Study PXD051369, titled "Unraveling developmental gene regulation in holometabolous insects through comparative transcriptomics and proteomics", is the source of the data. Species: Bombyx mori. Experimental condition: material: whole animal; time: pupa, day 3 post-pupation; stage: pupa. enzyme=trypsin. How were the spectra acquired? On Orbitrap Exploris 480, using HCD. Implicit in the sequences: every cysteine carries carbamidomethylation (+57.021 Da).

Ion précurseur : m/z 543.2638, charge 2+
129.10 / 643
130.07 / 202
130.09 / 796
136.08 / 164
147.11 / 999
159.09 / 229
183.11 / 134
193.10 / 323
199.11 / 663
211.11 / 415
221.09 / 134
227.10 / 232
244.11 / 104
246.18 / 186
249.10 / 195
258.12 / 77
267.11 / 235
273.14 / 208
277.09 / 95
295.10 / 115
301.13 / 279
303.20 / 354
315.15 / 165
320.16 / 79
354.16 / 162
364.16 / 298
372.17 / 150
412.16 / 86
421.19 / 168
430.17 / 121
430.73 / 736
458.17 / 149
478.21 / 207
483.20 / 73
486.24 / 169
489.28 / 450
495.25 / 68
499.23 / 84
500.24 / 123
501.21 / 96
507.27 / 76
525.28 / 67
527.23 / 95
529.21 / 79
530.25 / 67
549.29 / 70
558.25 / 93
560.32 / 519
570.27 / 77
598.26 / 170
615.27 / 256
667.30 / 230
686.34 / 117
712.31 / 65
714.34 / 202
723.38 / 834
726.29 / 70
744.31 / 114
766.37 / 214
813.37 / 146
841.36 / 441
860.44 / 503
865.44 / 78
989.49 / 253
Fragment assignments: 507.27 = y(4), 667.30 = y(5), 766.37 = y(6), 865.44 = y(7), 221.09 = b(2), 320.16 = b(3), 193.10 = a(2), 136.08 = imm. Y
Best hit: GYVVCAFNR - highly likely
Modifications: only the fixed ones
Calculated monoisotopic mass: 1084.5124 Da
Precursor mass error: +0.6 ppm
Share of listed intensity explained: 9%
Cleavages seen: 4 of 8
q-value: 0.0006
Protein's organism: Bombyx mori
Neutral mass: 1084.513 Da